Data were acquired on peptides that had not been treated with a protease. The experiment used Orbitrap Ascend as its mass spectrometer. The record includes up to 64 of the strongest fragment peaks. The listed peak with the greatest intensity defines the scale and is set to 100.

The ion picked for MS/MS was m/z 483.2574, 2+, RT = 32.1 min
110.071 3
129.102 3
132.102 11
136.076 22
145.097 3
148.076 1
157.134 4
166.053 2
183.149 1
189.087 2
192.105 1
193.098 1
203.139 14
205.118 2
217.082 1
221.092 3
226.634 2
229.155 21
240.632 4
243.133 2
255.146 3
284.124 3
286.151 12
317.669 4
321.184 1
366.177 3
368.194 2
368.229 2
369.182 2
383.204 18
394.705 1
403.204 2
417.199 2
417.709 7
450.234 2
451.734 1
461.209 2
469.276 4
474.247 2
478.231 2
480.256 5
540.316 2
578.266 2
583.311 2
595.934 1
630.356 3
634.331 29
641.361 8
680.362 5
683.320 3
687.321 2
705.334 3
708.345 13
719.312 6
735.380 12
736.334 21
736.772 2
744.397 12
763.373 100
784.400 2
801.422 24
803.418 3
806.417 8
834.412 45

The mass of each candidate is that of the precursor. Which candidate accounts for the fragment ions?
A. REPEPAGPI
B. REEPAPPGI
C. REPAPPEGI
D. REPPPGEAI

Chosen: D (REPPPGEAI). Tally of matched b and y ions: 9 for A, 5 for B, 7 for C and 13 for D.

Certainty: 0.99
Matched peaks: 132.102: y1; 203.139: y2; 240.632: b4(2+); 284.124: internal PGE; 286.151: b2; 317.669: b6(2+); 366.177: b3-17; 383.204: b3; 417.709: b8(2+); 474.247: p-18(2+); 478.231: internal PPPGE; 480.256: b4; 583.311: y6; 634.331: b6; 680.362: y7; 735.380: a7; 763.373: b7; 806.417: a8; 834.412: b8